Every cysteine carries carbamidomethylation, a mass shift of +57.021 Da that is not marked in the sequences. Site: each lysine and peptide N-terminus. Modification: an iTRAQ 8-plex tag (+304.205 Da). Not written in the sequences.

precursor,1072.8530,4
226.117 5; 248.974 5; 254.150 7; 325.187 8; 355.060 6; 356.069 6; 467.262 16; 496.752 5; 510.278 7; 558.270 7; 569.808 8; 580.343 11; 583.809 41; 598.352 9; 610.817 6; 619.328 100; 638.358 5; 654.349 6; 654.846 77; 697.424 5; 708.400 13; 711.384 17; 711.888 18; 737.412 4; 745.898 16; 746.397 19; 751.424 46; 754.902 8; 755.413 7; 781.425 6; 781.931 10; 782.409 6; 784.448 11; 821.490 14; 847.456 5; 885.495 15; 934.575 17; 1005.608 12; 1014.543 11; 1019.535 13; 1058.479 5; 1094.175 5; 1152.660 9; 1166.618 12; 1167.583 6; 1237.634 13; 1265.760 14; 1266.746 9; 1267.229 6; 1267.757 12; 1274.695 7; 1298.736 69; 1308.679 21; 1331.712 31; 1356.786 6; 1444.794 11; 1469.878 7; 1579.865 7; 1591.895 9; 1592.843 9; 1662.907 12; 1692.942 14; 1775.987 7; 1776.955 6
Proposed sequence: FADIPNGFAALSAIPQAGLIQIIAFIGFLETSVM[+15.9949]K [high]
Modified residues: oxidation on M34; Mass error: -0.3 ppm; Bond coverage: 18 of 34; Protein: Fucoxanthin-chlorophyll a-c binding protein B, chloroplastic (FCPB, Q08585); Protein positions: 101-135; Residues the ladder does not order: F1-I4, P5-G7, L11-A13, P15-I22, F28-L29, M34-K35
Peak annotations: internal IPN at 325.187 | internal PQAGL at 467.262 | y_2-H2O+ at 580.343 | y_2+ at 598.352 | y_3+ at 697.424 | b_4+ at 751.424 | y_4+ at 784.448 | y_5+ at 885.495 | y_6+ at 1014.543 | b_7+ at 1019.535 | b_8+ at 1166.618 | b_9+ at 1237.634 | y_8+ at 1274.695 | y_21++ at 1298.736 | b_10+ at 1308.679 | y_9+ at 1331.712 | y_10+ at 1444.794 | b_13+ at 1579.865 | y_11+ at 1591.895 | y_12+ at 1662.907 | b_14+ at 1692.942 | y_13+ at 1775.987

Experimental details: Origin (species): Phaeodactylum tricornutum. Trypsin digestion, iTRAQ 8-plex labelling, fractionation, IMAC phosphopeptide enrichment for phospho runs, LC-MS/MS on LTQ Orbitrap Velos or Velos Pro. Experimental condition: material: cells. Proteins were cut into peptides with trypsin. These spectra were measured on LTQ Orbitrap Velos.